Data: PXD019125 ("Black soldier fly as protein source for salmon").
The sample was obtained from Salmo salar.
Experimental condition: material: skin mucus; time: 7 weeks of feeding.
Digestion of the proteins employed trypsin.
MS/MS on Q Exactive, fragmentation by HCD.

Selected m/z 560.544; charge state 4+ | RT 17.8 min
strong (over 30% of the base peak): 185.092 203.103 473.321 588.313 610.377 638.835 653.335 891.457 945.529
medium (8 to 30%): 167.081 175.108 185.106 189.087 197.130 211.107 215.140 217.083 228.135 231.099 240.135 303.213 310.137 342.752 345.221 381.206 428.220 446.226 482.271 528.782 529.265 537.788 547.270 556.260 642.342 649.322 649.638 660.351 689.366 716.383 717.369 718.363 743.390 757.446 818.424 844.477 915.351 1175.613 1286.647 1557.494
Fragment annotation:
| m/z | ion |
|---|---|
| 175.108 | TT-CO internal |
| 185.092 | TT-H2O internal |
| 189.087 | a2 |
| 197.130 | TI-H2O internal |
| 203.103 | TT internal |
| 215.140 | TI internal |
| 217.083 | b2 |
| 231.099 | TE internal |
| 303.213 | y2 |
| 381.206 | b7²⁺ |
| 428.220 | b4-H2O |
| 446.226 | b4 |
| 473.321 | y4 |
| 528.782 | y9-H2O²⁺ |
| 529.265 | b5-H2O |
| 537.788 | y9²⁺ |
| 547.270 | b5 |
| 588.313 | y10²⁺ |
| 610.377 | y5 |
| 638.835 | y11²⁺ |
| 642.342 | b6-H2O |
| 660.351 | b6 |
| 689.366 | y12²⁺ |
| 743.390 | b7-H2O |
| 757.446 | y6 |
| 844.477 | y7 |
| 945.529 | y8 |
| 1175.613 | y10 |
Potential peptides:
  SEKTTITTTTTETSFHGIRK, 99%
Mods: none | Calculated monoisotopic mass: 2238.1492 Da | Bond coverage: 15 of 19 | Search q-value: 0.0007 | Source protein: LOW QUALITY PROTEIN: epiplakin (eppk1, A0A1S3M1G1) | Taxon: Salmo salar | Neutral mass: 2238.147 Da | Order not shown by the fragments: S1-E2, K3-T4, G17-I18, R19-K20